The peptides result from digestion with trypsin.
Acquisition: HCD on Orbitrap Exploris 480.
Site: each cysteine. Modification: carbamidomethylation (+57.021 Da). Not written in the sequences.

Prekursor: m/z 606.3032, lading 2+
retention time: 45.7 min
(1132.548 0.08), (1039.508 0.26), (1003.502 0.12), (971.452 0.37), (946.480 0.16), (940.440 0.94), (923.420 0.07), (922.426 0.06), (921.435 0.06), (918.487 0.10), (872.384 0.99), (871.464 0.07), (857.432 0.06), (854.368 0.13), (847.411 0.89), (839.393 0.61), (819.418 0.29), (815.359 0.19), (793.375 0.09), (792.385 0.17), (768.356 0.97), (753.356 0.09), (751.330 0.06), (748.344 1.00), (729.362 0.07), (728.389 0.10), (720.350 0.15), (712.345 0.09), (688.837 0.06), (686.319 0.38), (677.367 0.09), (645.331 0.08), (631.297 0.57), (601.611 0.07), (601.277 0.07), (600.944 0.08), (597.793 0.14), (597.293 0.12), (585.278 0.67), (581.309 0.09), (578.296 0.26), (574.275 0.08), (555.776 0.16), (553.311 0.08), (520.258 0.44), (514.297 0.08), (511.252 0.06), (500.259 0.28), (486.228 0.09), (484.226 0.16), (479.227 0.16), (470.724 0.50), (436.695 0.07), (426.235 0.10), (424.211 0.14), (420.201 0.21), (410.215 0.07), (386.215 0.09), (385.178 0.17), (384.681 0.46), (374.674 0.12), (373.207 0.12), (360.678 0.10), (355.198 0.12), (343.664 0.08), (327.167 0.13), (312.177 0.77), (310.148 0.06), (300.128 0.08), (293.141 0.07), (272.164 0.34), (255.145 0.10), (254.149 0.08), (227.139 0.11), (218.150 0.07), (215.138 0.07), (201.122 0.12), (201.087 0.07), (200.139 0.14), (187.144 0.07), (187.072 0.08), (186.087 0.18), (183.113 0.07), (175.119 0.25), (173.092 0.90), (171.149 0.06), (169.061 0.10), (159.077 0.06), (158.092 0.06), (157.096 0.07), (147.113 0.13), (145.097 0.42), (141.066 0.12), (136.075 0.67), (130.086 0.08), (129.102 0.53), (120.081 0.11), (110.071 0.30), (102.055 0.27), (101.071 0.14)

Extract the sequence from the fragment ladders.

Given a precursor m/z of 606.3032 and a charge of 2+, the neutral mass equals 1210.592 Da.

y ions read from the C-terminal end; the starting point is water plus a proton (19.018):
y1 175.119: +156.101 = R
y3 386.215: +211.096 = a gap that may be N + P (this step gives no order)
y4 500.259: +114.044 = N
y5 631.297: +131.038 = M
y6 768.356: +137.059 = H
y7 839.393: +71.037 = A
y9 1039.508: +200.115 = a gap that may be L/I + S, or T + V (this step gives no order)
Mass difference, last y ion to MH+: 172.09 = a gap that may be A + T (this step gives no order)

Start at 1.007 (a proton) and follow the b series from the N-terminus:
b2 173.092: +172.085 = a gap that may be A + T (this step gives no order)
b3 272.164: +99.072 = V
b4 373.207: +101.043 = T
b6 581.309: +208.102 = a gap that may be A + H (this step gives no order)
b7 712.345: +131.036 = M

These singly charged ions give only part of the sequence: [gap 172.085]VTAHMN[gap 211.096]R.

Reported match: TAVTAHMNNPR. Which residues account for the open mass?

172.085: TA, 172.085 by calculation
211.096: NP, 211.096 by calculation
Total: 1210.588 Da calculated, 1210.592 Da from the precursor.

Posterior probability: 0.99
Peak annotations:
imm. H: 110.071
a2: 145.097
y1-NH3: 158.092
b2: 173.092
y1: 175.119
internal VT-H2O: 183.113
internal VT: 201.122
b3-H2O: 254.149
y2-NH3: 255.145
b3: 272.164
internal TAH: 310.148
b4-H2O: 355.198
b4: 373.207
y6^2: 384.681
y3: 386.215
y7^2: 420.201
b5-H2O: 426.235
b9^2: 470.724
y4: 500.259
y9-H2O^2: 511.252
y9^2: 520.258
a6: 553.311
y10^2: 555.776
b6: 581.309
p-H2O^2: 597.293
p-NH3^2: 597.793
y5: 631.297
b7: 712.345
y6-NH3: 751.330
y6: 768.356
y7: 839.393
b9-H2O: 922.426
y9: 1039.508